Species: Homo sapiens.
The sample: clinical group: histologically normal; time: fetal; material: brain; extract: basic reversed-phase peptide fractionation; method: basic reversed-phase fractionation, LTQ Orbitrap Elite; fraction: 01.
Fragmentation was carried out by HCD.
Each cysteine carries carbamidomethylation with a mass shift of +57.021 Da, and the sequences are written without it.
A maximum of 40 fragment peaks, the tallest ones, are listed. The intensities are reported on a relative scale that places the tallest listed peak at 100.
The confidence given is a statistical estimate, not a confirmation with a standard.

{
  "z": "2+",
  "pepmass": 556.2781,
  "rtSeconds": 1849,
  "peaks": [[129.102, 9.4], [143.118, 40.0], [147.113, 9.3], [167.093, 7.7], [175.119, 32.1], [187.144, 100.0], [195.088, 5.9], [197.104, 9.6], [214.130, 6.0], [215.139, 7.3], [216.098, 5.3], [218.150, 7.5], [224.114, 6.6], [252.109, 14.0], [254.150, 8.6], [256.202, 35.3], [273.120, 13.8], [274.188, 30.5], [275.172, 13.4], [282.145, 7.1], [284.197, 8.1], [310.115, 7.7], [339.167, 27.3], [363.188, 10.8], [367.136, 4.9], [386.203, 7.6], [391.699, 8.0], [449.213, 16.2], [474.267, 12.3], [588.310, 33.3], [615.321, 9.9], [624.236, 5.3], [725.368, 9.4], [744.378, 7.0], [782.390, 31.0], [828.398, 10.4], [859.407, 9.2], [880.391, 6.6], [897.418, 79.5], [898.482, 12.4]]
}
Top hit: TIN[Deamidated]GHNAEVR - 99%
Modifications: deamidation on N3; Share of listed intensity explained: 62%; Backbone bonds with an ion: 7 of 9; Source protein: Heterogeneous nuclear ribonucleoproteins A2/B1 (HNRNPA2B1, P22626); Measured neutral mass: 1110.542 Da; Order not shown by the fragments: T1-I2, A7-E8
Fragment ions:
167.09,int. GH-CO
175.12,y1
187.14,a2
195.09,int. GH
215.14,b2
224.11,int. HN-CO
252.11,int. HN
274.19,y2
310.12,int. N[Deamidated]GH
363.19,y6 2+
386.20,y3-NH3
391.70,y7 2+
449.21,y8 2+
474.27,y4
588.31,y5
725.37,y6
782.39,y7
880.39,y8-NH3
897.42,y8